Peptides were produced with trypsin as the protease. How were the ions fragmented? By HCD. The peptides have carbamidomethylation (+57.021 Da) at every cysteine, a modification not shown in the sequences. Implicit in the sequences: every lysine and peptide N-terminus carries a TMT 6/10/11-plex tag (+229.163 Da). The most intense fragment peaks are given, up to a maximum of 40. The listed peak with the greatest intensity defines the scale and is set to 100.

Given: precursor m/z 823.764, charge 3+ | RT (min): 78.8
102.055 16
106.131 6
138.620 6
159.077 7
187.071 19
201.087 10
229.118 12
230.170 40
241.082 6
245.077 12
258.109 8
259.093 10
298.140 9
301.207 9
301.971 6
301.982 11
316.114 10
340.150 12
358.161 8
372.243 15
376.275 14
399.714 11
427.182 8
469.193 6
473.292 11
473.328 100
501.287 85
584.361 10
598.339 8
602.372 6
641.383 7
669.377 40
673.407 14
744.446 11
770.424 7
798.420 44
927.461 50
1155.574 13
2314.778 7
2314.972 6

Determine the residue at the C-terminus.
That is lysine (K).

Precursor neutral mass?
2468.270 Da [(m/z − 1.00728) × 3].

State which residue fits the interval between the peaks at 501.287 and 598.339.
The observed gap, 97.052, agrees with the residue mass of proline (P), 97.053.

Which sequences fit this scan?
AAEPAEELDAADEALAAEPK
Probability: 99%
Other candidates: nothing close

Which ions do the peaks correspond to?
102.055: E immonium
159.077: int DA-28
187.071: int DA
201.087: int AE
229.118: int LD
230.170: intact tag
241.082: int EE-18
245.077: int DE
258.109: int DAA
259.093: int EE
298.140: int AEP
301.207: b1
316.114: int ADE
340.150: int ELD-18
358.161: int ELD
372.243: b2
376.275: y1
427.182: int EPAE
473.292: a3
473.328: y2
501.287: b3
584.361: y3-18
598.339: b4
602.372: y3
641.383: a5
669.377: b5
673.407: y4
744.446: y5
770.424: a6
798.420: b6
927.461: b7
1155.574: b9